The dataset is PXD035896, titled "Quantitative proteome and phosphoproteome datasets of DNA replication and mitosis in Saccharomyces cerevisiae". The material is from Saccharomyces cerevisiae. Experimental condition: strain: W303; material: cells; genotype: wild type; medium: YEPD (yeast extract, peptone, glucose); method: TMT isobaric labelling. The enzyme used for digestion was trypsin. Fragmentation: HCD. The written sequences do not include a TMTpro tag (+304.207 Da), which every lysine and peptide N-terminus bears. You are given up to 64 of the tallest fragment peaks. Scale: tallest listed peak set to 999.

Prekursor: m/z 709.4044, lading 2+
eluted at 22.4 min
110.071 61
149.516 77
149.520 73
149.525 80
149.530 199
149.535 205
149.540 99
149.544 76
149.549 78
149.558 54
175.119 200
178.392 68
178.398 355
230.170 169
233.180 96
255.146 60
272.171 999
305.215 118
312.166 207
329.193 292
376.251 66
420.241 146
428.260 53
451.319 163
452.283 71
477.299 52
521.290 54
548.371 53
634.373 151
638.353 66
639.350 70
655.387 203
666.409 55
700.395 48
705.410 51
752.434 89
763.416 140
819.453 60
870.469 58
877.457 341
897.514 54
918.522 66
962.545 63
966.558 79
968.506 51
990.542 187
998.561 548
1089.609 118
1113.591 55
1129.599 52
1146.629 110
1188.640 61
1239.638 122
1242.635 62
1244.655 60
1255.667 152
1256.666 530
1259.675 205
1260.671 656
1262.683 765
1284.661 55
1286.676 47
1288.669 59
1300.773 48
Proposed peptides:
  DTIENIVPGR: 90%
  DTIENIVGPR: 10%
Molecular formula: C55[13C]7H105N15[15N]2O20 | Calculated monoisotopic mass: 1416.7897 Da | Precursor error: +3.2 ppm | Cleavages seen: 8 of 9 | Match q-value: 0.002 | Protein: rRNA biogenesis protein RRP5 (RRP5, Q05022) | Location: 687-696 | Order not shown by the fragments: P8-G9
What each peak is, assuming the first:
110.071 61 ?
149.516 77 ?
149.520 73 ?
149.525 80 ?
149.530 199 ?
149.535 205 ?
149.540 99 ?
149.544 76 ?
149.549 78 ?
149.558 54 ?
175.119 200 y1
178.392 68 ?
178.398 355 ?
230.170 169 ?
233.180 96 ?
255.146 60 ?
272.171 999 ?
305.215 118 intact tag
312.166 207 y3-NH3
329.193 292 y3
376.251 66 ?
420.241 146 b1
428.260 53 y4
451.319 163 ?
452.283 71 ?
477.299 52 ?
521.290 54 b2
548.371 53 ?
634.373 151 b3
638.353 66 ?
639.350 70 ?
655.387 203 y6
666.409 55 ?
700.395 48 precursor-H2O++
705.410 51 ?
752.434 89 ?
763.416 140 b4
819.453 60 ?
870.469 58 ?
877.457 341 b5
897.514 54 y8
918.522 66 ?
962.545 63 a6
966.558 79 ?
968.506 51 ?
990.542 187 b6
998.561 548 y9
1089.609 118 b7
1113.591 55 ?
1129.599 52 ?
1146.629 110 ?
1188.640 61 ?
1239.638 122 ?
1242.635 62 ?
1244.655 60 ?
1255.667 152 ?
1256.666 530 ?
1259.675 205 ?
1260.671 656 ?
1262.683 765 ?
1284.661 55 ?
1286.676 47 ?
1288.669 59 ?
1300.773 48 ?